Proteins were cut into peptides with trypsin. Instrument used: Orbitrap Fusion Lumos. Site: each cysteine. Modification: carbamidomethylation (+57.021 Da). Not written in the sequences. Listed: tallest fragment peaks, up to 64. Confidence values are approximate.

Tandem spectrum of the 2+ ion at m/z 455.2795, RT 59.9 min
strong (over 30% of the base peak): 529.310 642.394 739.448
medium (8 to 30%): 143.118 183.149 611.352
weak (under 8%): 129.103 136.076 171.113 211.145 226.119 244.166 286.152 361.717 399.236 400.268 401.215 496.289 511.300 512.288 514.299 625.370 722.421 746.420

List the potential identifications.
{"GLPIERPK": "almost certain, 99%"}

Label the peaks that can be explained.
y2 +PK at 244.166, y3 +R at 400.268, y4 +E at 529.310, y5 +I at 642.394, y6 +P at 739.448, b2 +GL at 171.113, y1-H2O at 129.103, y4-H2O at 511.300, y4-NH3 at 512.288, y5-NH3 at 625.370, y6-NH3 at 722.421, y6-NH3²⁺ at 361.717, b7-NH3 at 746.420, a2 at 143.118, LP-CO internal at 183.149, LP internal at 211.145, ER internal at 286.152, IER internal at 399.236, PIER internal at 496.289

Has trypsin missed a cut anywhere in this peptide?
No missed cleavages.

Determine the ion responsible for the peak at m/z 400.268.
That's y3 at m/z 400.268, in other words the last 3 residues (RPK), charge 1+.

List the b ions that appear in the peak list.
b2.

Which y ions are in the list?
y2, y3, y4, y5 and y6.